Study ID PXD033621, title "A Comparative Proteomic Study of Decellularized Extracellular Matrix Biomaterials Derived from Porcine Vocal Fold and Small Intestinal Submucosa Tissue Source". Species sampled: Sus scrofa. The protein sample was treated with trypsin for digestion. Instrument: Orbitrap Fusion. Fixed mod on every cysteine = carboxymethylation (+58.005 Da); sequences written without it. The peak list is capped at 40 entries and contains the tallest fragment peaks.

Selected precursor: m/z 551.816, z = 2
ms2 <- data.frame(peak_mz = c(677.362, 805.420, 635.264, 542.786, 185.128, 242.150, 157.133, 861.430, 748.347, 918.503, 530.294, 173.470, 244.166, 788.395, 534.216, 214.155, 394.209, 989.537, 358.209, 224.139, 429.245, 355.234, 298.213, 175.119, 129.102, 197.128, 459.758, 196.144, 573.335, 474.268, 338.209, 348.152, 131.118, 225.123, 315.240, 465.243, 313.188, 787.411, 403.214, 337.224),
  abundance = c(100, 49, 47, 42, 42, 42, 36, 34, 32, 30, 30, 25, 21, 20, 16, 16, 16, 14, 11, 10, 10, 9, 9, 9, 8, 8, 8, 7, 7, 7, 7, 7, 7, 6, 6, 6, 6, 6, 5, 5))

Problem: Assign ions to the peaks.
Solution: y_1-H2O 129.102 | a_2 157.133 | b_2 185.128 | int(LQ-CO) 214.155 | int(LQ) 242.150 | y_2 244.166 | b_3 298.213 | int(ALQ) 313.188 | y_3 358.209 | y_7-H2O^2+ 394.209 | y_7^2+ 403.214 | y_4 429.245 | y_8^2+ 459.758 | y_5 530.294 | b_5 573.335 | y_6 677.362 | y_7-H2O 787.411 | y_7-NH3 788.395 | y_7 805.420 | y_8 918.503 | y_9 989.537

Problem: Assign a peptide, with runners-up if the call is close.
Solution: LALQFTANPK, near certain

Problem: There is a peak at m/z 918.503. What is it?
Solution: m/z 918.503 is identified as y_8, representing the last 8 residues (LQFTANPK), charge 1+.